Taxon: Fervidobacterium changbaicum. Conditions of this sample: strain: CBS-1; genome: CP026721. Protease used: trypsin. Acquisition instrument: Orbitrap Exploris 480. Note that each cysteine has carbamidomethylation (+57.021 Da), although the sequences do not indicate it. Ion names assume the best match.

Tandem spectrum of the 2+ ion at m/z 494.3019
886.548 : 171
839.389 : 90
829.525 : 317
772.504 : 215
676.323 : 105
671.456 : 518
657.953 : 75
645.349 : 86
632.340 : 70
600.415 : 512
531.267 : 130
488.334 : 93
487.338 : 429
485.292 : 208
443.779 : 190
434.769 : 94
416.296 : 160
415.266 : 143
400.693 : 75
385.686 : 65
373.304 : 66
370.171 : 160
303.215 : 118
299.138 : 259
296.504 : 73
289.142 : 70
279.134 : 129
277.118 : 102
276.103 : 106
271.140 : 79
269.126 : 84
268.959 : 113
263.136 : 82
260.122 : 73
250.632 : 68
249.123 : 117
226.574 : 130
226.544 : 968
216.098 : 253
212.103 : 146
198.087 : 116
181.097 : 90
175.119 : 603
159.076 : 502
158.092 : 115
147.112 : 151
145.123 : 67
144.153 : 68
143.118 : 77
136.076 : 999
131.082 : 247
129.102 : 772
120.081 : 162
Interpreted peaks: 175.119 (y1 +R), 303.215 (y2 +K), 416.296 (y3 +L), 487.338 (y4 +A), 600.415 (y5 +L), 671.456 (y6 +A), 772.504 (y7 +T), 829.525 (y8 +G), 415.266 (y8++), 886.548 (y9 +G), 443.779 (y9++), 159.076 (b2 +TG), 216.098 (b3 +G), 158.092 (y1-NH3), 434.769 (y9-H2O++), 198.087 (b3-H2O), 299.138 (b4-H2O), 370.171 (b5-H2O), 131.082 (a2), 485.292 (p-H2O++)
First choice: TGGTALALKR
Certainty: secure, 99%
Modifications: none | Chemical formula: C42H78N14O13 | Intensity explained: 49% | Backbone bonds with an ion: 9 of 9 | Protein: Adenine phosphoribosyltransferase (apt, A0AAE5XDA1) | Position in protein: 123-132 | Neutral mass: 986.589 Da | Specificity: one end was not made by the enzyme